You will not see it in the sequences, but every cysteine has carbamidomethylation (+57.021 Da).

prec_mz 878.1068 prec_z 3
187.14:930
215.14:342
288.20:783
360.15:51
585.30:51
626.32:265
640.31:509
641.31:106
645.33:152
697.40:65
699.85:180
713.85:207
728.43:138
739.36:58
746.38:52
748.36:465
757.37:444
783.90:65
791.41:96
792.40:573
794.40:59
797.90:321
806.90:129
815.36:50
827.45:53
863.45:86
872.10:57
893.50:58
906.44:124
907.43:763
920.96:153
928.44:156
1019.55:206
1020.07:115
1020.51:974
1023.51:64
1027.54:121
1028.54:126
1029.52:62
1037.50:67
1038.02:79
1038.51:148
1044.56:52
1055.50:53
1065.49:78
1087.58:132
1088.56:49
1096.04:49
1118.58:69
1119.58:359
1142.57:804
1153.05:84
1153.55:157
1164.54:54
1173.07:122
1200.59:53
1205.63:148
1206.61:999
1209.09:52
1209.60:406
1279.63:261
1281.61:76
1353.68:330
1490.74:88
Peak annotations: 288.20 -> y2 +IR; 645.33 -> y5 +NQN[+0.9840]; 792.40 -> y6 +F; 907.43 -> y7 +D; 1020.51 -> y8 +I; 1119.58 -> y9 +V; 1206.61 -> y10 +S; 1353.68 -> y11 +F; 1490.74 -> y12 +H; 1038.02 -> y17++; 1153.05 -> y19++ +DD; 1209.60 -> y20++ +L; 215.14 -> b2 +TI; 827.45 -> b7; 1027.54 -> b9 +AE; 1142.57 -> b10 +D; 1279.63 -> b11 +H; 640.31 -> b11++; 713.85 -> b12++ +F; 757.37 -> b13++ +S; 806.90 -> b14++ +V; 863.45 -> b15++ +I; 920.96 -> b16++ +D; 1173.07 -> b20++; 1200.59 -> y20-H2O++; 748.36 -> b13-H2O++; 797.90 -> b14-H2O++; 1164.54 -> b20-NH3++; 187.14 -> a2; 872.10 -> precursor-H2O+++; 1153.55 -> y19++ iso1
Top hit: TILDDLRAEDHFSVIDFNQN[+0.9840]IR, probability 95%
Elemental formula: C115H178N32O39 | Calculated mass: 2631.2929 Da | Precursor mass error: +2.2 ppm | Bond coverage: 14 of 21 | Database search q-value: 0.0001 | Measured neutral mass: 2631.299 Da

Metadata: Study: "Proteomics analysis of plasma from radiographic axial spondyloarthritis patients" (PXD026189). Source organism: Homo sapiens. Sample details: material: depleted plasma; treatment: adalimumab; clinical group: axial spondyloarthritis, non-responder. enzyme=trypsin. Spectra from Q Exactive HF.